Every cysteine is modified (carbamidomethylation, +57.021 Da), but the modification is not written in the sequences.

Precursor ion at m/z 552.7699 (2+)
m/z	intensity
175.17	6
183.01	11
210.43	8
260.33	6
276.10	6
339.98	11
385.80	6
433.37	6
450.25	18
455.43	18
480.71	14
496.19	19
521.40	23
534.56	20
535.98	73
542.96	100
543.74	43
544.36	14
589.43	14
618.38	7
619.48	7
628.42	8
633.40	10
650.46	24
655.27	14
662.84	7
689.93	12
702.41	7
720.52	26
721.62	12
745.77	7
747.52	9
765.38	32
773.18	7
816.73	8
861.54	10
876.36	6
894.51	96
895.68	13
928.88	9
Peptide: (+26.02)-LAEDEAFQR (0.80)
Ion assignments: y1 at 175.17; y3-17 at 433.37; y3 at 450.25; b4 at 455.43; y4 at 521.40; y5-17 at 633.40; y5 at 650.46; b6 at 655.27; y6 at 765.38; y7-18 at 876.36; y7 at 894.51; y7 13C at 895.68

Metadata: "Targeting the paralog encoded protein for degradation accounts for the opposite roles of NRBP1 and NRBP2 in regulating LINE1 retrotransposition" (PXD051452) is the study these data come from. Sample source (organism): Homo sapiens. Sample details: strain: MCF-7; material: cells; extract: immunoprecipitate, in-gel trypsin digest. Enzyme used for proteolysis: trypsin. Fragment tolerance: 0.5 m/z.